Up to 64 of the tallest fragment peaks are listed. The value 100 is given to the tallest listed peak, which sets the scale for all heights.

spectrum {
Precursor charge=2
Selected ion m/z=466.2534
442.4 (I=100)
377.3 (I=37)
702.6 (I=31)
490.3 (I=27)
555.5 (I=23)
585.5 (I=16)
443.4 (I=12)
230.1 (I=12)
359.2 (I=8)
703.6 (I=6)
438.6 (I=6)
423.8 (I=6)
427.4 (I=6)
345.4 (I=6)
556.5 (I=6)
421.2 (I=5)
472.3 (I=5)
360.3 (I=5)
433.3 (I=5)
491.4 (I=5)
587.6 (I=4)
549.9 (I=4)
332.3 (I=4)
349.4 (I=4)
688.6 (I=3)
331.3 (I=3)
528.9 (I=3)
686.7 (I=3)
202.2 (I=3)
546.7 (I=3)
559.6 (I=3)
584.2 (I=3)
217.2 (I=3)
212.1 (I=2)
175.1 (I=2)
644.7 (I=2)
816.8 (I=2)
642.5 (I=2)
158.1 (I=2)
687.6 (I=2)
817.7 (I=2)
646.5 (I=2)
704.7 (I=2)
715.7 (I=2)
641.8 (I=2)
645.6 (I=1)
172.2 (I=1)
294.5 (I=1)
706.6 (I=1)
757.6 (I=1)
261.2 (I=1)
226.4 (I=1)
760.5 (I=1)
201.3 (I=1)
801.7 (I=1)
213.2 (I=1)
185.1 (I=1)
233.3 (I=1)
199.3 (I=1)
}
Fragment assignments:
m/z 175.1: y1 +R
m/z 345.4: y3 +GL
m/z 442.4: y4 +P
m/z 555.5: y5 +I
m/z 702.6: y6 +F
m/z 230.1: b2 +(+57.02)-GD
m/z 377.3: b3 +F
m/z 490.3: b4 +I
m/z 359.2: b3-H2O
m/z 472.3: b4-H2O
m/z 202.2: a2
m/z 349.4: a3
m/z 443.4: y4 13C
m/z 491.4: b4 13C
m/z 556.5: y5 13C
m/z 703.6: y6 13C
Candidate sequences:
1. (+57.02)-GDFIPGLR (likely)
2. GD(+57.02)FIPGLR (long shot)
Same sequence; the site is what is uncertain.
Source protein: Pyruvate dehydrogenase E1 component subunit alpha, somatic form, mitochondrial (PDHA1, P08559)
Measured neutral mass: 930.492 Da

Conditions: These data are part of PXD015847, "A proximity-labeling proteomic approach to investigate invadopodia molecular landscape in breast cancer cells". The biological material was derived from Homo sapiens. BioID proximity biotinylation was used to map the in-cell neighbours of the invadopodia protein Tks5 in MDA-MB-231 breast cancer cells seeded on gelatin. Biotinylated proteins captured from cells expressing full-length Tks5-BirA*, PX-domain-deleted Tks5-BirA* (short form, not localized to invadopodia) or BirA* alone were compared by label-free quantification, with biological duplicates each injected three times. Recorded for this sample: strain: MDA-MB-231; material: cells; extract: avidin pulldown of biotinylated proteins. Protein cleavage by trypsin. Data acquired on LTQ Orbitrap Velos. Low-resolution MS/MS; allow 0.5 m/z on fragment masses.